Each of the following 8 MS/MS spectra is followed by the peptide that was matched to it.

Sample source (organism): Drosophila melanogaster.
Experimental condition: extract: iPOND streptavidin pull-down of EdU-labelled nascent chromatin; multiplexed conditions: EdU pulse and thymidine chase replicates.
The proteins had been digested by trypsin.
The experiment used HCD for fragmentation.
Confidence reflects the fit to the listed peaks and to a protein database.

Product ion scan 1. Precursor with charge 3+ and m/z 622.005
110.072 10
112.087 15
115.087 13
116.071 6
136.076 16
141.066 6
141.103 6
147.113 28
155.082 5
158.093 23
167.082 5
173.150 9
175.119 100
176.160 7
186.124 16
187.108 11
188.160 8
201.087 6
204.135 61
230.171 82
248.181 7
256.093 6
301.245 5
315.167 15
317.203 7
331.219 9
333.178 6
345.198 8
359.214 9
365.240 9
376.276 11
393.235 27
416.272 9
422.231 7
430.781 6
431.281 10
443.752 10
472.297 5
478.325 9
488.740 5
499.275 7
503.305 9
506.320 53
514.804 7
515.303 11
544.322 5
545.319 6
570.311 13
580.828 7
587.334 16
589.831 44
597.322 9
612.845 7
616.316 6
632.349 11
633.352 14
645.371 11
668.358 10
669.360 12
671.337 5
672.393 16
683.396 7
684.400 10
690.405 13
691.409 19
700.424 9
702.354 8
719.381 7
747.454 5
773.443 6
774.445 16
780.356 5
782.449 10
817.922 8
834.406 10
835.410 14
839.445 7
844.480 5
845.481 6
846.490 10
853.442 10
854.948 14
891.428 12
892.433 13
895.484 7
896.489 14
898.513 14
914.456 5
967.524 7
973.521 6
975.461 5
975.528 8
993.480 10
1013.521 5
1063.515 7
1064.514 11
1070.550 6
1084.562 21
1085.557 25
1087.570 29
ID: (+229.16)-SVSESDGTAVIAAGGRR as its M+2 isotope
Certainty: 0.99
Not ruled out: none in contention
Monoisotopic mass: 1860.9856 Da
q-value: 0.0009
Ions assigned:
- 175.119: y1 +R
- 331.219: y2 +R
- 587.334: y6
- 700.424: y7 +I
- 514.804: y11++
- 317.203: b1 +(+229.16)-S
- 416.272: b2 +V
- 503.305: b3 +S
- 632.349: b4 +E
- 719.381: b5 +S
- 834.406: b6 +D
- 891.428: b7 +G
- 1063.515: b9 +TA
- 158.093: y1-NH3
- 499.275: y5-NH3
- 570.311: y6-NH3
- 683.396: y7-NH3
- 112.087: Imm-R-NH3
- 230.171: whole tag
- 515.303: y11++ iso1
- 633.352: b4 iso1
- 684.400: y7-NH3 iso1
- 835.410: b6 iso1
- 892.433: b7 iso1
- 1064.514: b9 iso1

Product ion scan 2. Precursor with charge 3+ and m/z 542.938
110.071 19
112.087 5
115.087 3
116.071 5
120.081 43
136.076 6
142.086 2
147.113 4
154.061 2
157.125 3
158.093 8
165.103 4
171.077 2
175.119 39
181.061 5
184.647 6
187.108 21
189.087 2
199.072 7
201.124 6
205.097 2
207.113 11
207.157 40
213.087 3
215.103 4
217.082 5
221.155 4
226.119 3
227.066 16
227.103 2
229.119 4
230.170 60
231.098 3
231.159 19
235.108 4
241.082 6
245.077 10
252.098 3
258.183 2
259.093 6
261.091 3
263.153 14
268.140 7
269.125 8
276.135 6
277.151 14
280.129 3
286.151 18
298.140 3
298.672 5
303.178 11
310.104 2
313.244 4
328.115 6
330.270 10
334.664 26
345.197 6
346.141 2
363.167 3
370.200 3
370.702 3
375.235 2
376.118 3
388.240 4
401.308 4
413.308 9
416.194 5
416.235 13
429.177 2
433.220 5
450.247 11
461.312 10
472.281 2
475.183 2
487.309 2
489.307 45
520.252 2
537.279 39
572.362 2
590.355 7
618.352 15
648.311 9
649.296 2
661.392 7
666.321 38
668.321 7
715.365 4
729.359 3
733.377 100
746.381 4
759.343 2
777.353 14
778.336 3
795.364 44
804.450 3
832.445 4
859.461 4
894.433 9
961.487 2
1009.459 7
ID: K(+229.16)MEDVEESFQR
Certainty: 0.95
Not ruled out: none in contention
Monoisotopic mass: 1625.7922 Da
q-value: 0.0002
Protein's organism: Drosophila melanogaster
Ions assigned:
- 175.119: y1 +R
- 303.178: y2 +Q
- 450.247: y3 +F
- 537.279: y4 +S
- 666.321: y5 +E
- 795.364: y6 +E
- 894.433: y7 +V
- 1009.459: y8 +D
- 489.307: b2 +K(+229.16)M
- 618.352: b3 +E
- 733.377: b4 +D
- 832.445: b5 +V
- 961.487: b6 +E
- 158.093: y1-NH3
- 286.151: y2-NH3
- 433.220: y3-NH3
- 520.252: y4-NH3
- 648.311: y5-H2O
- 649.296: y5-NH3
- 777.353: y6-H2O
- 778.336: y6-NH3
- 472.281: b2-NH3
- 715.365: b4-H2O
- 330.270: a1
- 461.312: a2
- 590.355: a3
- 804.450: a5
- 187.108: int. DV-CO
- 189.087: int. ES-CO
- 199.072: int. ES-H2O
- 201.124: int. VE-CO
- 207.113: int. SF-CO
- 215.103: int. DV
- 217.082: int. ES
- 227.066: int. ED-H2O
- 229.119: int. VE
- 231.098: int. EE-CO
- 235.108: int. SF
- 241.082: int. EE-H2O
- 245.077: int. ED
- 259.093: int. EE
- 261.091: int. ME
- 276.135: int. FQ
- 363.167: int. SFQ
- 376.118: int. MED
- 475.183: int. MEDV
- 112.087: Imm-R-NH3
- 120.081: Imm-F
- 230.170: whole tag

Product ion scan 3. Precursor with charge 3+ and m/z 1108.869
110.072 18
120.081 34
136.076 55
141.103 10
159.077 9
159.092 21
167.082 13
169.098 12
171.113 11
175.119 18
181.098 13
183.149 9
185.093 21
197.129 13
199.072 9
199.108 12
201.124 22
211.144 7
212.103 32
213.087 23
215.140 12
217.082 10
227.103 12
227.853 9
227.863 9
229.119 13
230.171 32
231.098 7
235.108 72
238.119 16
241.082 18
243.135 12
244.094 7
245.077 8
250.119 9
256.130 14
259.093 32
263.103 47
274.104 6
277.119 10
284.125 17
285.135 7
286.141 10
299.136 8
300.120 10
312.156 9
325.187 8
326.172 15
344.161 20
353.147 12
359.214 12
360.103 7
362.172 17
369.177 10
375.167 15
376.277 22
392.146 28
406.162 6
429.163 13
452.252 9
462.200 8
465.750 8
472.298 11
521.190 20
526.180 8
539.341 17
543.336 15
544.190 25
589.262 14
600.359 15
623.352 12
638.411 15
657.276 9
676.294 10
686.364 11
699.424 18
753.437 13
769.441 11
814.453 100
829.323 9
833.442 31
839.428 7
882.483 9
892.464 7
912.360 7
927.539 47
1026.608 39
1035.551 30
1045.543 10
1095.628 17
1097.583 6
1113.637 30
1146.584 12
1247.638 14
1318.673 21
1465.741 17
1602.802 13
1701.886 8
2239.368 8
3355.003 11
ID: DFEELPTYITDGLEVHFATTYEDVYK(+229.16)
Certainty: 0.99
Not ruled out: none in contention
Monoisotopic mass: 3323.5965 Da
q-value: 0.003
Protein's organism: Drosophila melanogaster
Ions assigned:
- 376.277: y1 +K(+229.16)
- 539.341: y2 +Y
- 638.411: y3 +V
- 753.437: y4 +D
- 882.483: y5 +E
- 1045.543: y6 +Y
- 1146.584: y7 +T
- 1247.638: y8 +T
- 1318.673: y9 +A
- 1465.741: y10 +F
- 1602.802: y11 +H
- 1701.886: y12 +V
- 263.103: b2 +DF
- 392.146: b3 +E
- 521.190: b4 +E
- 235.108: a2
- 274.104: int. TDG
- 286.141: int. DGL
- 344.161: int. PTY-H2O
- 362.172: int. PTY
- 406.162: int. FEE
- 110.072: Imm-H
- 120.081: Imm-F
- 136.076: Imm-Y
- 230.171: whole tag

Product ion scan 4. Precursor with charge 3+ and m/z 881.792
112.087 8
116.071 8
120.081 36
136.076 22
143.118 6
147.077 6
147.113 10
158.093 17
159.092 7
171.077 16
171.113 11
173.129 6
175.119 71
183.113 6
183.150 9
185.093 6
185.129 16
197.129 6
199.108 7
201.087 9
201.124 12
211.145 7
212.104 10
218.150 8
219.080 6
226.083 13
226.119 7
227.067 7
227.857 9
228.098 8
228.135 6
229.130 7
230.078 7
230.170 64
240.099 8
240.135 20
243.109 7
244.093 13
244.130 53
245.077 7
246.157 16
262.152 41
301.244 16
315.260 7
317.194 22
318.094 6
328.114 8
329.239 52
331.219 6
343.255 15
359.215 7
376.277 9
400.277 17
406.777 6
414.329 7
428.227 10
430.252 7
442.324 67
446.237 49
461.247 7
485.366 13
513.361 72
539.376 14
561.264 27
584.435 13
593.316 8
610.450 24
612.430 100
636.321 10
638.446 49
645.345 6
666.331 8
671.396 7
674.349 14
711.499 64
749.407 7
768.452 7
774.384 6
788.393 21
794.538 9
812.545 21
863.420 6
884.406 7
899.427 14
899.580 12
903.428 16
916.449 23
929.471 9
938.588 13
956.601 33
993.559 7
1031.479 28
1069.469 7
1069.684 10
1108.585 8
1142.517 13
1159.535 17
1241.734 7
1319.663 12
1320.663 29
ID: (+229.16)-LGLVVTSGLGDNQQDQNLDEAAR as its M+1 isotope
Certainty: 0.99
Not ruled out: none in contention
Monoisotopic mass: 2641.3510 Da
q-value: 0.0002
Protein's organism: Drosophila melanogaster
Ions assigned:
- 175.119: y1 +R
- 246.157: y2 +A
- 317.194: y3 +A
- 446.237: y4 +E
- 561.264: y5 +D
- 674.349: y6 +L
- 788.393: y7 +N
- 916.449: y8 +Q
- 1031.479: y9 +D
- 1159.535: y10 +Q
- 343.255: b1 +(+229.16)-L
- 400.277: b2 +G
- 513.361: b3 +L
- 612.430: b4 +V
- 711.499: b5 +V
- 812.545: b6 +T
- 899.580: b7 +S
- 956.601: b8 +G
- 1069.684: b9 +L
- 1241.734: b11 +GD
- 158.093: y1-NH3
- 229.130: y2-NH3
- 428.227: y4-H2O
- 899.427: y8-NH3
- 1142.517: y10-NH3
- 794.538: b6-H2O
- 938.588: b8-H2O
- 315.260: a1
- 485.366: a3
- 584.435: a4
- 143.118: int. GL-CO
- 171.113: int. GL
- 173.129: int. VT-CO
- 183.113: int. VT-H2O
- 201.087: int. EA
- 201.124: int. VT
- 227.067: int. DE-H2O
- 228.135: int. NL
- 230.078: int. DN
- 243.109: int. NQ
- 244.093: int. QD
- 245.077: int. DE
- 112.087: Imm-R-NH3
- 230.170: whole tag

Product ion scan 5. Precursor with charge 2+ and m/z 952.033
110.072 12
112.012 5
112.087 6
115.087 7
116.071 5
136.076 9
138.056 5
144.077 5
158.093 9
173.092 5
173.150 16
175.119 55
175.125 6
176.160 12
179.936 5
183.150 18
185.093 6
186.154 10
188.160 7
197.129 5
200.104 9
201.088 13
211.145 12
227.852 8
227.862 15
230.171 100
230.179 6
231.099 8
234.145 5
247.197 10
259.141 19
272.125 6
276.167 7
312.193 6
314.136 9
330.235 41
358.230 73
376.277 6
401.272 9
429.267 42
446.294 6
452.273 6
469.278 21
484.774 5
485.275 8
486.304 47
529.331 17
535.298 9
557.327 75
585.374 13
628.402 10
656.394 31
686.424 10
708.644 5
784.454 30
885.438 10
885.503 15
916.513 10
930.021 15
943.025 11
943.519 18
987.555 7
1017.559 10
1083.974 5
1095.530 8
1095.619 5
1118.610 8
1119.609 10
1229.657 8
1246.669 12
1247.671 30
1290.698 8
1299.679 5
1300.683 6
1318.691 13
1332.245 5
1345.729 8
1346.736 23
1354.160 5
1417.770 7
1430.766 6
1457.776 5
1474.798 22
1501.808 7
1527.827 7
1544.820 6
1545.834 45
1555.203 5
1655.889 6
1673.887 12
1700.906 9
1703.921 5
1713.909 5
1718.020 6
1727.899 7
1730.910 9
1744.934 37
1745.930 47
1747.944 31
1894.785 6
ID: (+229.16)-QAQVQTTTETVPITR as its M+1 isotope
Certainty: 0.99
Not ruled out: none in contention
Monoisotopic mass: 1901.0421 Da
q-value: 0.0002
Protein's organism: Drosophila melanogaster
Ions assigned:
- 175.119: y1 +R
- 276.167: y2 +T
- 486.304: y4 +PI
- 585.374: y5 +V
- 686.424: y6 +T
- 916.513: y8 +TE
- 1017.559: y9 +T
- 1118.610: y10 +T
- 1246.669: y11 +Q
- 1345.729: y12 +V
- 1544.820: y14 +AQ
- 358.230: b1 +(+229.16)-Q
- 429.267: b2 +A
- 557.327: b3 +Q
- 656.394: b4 +V
- 784.454: b5 +Q
- 885.503: b6 +T
- 158.093: y1-NH3
- 259.141: y2-NH3
- 469.278: y4-NH3
- 1299.679: b10-H2O
- 330.235: a1
- 401.272: a2
- 529.331: a3
- 628.402: a4
- 943.025: parent-NH3++
- 183.150: int. PI-CO
- 197.129: int. VP
- 200.104: int. AQ
- 211.145: int. PI
- 231.099: int. TE
- 312.193: int. PIT
- 112.087: Imm-R-NH3
- 230.171: whole tag
- 943.519: parent-NH3++ iso1
- 1119.609: y10 iso1
- 1247.671: y11 iso1
- 1300.683: b10-H2O iso1
- 1346.736: y12 iso1
- 1545.834: y14 iso1

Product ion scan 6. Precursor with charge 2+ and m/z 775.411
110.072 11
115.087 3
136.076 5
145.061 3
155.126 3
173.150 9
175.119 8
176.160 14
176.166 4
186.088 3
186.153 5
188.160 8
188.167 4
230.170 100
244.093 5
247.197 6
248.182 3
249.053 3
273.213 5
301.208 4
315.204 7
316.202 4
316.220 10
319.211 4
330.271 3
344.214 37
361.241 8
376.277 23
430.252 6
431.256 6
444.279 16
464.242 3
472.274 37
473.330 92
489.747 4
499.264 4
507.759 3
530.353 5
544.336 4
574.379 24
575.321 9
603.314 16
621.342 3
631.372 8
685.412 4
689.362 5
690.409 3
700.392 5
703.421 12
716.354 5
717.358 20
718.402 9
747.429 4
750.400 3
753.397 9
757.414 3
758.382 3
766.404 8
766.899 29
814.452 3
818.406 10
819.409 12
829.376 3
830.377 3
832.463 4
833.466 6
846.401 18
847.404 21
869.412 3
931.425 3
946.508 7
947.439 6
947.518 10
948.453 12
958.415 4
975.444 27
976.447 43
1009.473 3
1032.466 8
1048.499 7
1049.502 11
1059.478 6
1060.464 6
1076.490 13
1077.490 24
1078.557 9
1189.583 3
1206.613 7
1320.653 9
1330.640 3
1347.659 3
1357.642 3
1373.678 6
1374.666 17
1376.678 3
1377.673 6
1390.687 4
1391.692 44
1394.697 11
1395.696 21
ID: (+229.16)-NQMNEETPK(+229.16) as its M+1 isotope
Certainty: 0.99
Not ruled out: none in contention
Monoisotopic mass: 1547.8019 Da
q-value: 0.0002
Protein's organism: Drosophila melanogaster
Ions assigned:
- 376.277: y1 +K(+229.16)
- 473.330: y2 +P
- 574.379: y3 +T
- 703.421: y4 +E
- 832.463: y5 +E
- 946.508: y6 +N
- 344.214: b1 +(+229.16)-N
- 472.274: b2 +Q
- 603.314: b3 +M
- 717.358: b4 +N
- 846.401: b5 +E
- 975.444: b6 +E
- 1076.490: b7 +T
- 685.412: y4-H2O
- 814.452: y5-H2O
- 829.376: b5-NH3
- 958.415: b6-NH3
- 316.220: a1
- 444.279: a2
- 575.321: a3
- 689.362: a4
- 818.406: a5
- 1048.499: a7
- 766.404: parent-NH3++
- 230.170: whole tag
- 766.899: parent-NH3++ iso1
- 819.409: a5 iso1
- 830.377: b5-NH3 iso1
- 833.466: y5 iso1
- 847.404: b5 iso1
- 947.518: y6 iso1
- 976.447: b6 iso1
- 1049.502: a7 iso1
- 1077.490: b7 iso1

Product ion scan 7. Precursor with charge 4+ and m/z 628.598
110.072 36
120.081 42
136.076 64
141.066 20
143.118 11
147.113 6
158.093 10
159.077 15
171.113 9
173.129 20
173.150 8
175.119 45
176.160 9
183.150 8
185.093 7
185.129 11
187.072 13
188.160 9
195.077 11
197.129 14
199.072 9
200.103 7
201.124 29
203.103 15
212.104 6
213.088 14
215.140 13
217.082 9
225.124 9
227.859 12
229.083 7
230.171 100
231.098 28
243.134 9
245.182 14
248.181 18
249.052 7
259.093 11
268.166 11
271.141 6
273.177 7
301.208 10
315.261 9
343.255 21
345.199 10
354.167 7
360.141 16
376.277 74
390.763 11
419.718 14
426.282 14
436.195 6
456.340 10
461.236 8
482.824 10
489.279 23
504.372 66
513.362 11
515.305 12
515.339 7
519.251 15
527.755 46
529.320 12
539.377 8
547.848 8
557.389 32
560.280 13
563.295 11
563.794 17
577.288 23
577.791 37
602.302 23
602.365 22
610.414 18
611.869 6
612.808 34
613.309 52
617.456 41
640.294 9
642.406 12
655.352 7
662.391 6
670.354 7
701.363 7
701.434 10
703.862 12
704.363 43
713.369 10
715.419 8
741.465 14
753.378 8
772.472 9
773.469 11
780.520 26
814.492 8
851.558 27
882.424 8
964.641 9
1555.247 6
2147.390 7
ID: (+229.16)-EGADVHTDVAISLAQAVLGGTVR as its M+3 isotope
Certainty: 0.99
Not ruled out: none in contention
Monoisotopic mass: 2507.3547 Da
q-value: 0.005
Protein's organism: Drosophila melanogaster
Ions assigned:
- 175.119: y1 +R
- 489.279: y5
- 602.365: y6 +L
- 701.434: y7 +V
- 772.472: y8 +A
- 602.302: b4
- 701.363: b5 +V
- 419.718: b6++ +H
- 527.755: b8++ +TD
- 577.288: b9++ +V
- 612.808: b10++ +A
- 158.093: y1-NH3
- 461.236: b7-H2O++
- 703.862: b12-H2O++
- 110.072: Imm-H
- 230.171: whole tag
- 577.791: b9++ iso1
- 613.309: b10++ iso1
- 704.363: b12-H2O++ iso1
- 773.469: y8 iso1

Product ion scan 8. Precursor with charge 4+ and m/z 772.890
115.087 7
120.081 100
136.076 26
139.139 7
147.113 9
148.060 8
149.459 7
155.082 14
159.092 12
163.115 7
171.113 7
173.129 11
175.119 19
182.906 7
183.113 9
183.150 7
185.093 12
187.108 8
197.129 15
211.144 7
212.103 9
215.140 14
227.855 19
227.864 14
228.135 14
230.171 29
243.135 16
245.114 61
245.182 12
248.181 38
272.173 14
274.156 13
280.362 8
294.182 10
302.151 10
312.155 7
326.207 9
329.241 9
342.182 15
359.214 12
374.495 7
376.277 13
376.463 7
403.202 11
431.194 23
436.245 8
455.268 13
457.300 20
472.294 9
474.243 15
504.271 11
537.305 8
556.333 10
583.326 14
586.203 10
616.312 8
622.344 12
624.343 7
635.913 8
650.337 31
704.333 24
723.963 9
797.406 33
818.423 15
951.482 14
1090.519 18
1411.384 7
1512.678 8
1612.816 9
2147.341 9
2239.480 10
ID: (+229.16)-EGSFFPGFEVAGVIESLGSEITEANNR as its M+3 isotope
Certainty: 0.90
Not ruled out: none in contention
Monoisotopic mass: 3084.5243 Da
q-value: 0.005
Ions assigned:
- 175.119: y1 +R
- 403.202: y3 +NN
- 474.243: y4 +A
- 302.151: y5++ +E
- 704.333: y6 +T
- 1090.519: y10
- 359.214: b1 +(+229.16)-E
- 650.337: b4 +GSF
- 797.406: b5 +F
- 951.482: b7 +PG
- 622.344: a4
- 228.135: int. VAG
- 431.194: int. PGFE
- 120.081: Imm-F
- 230.171: whole tag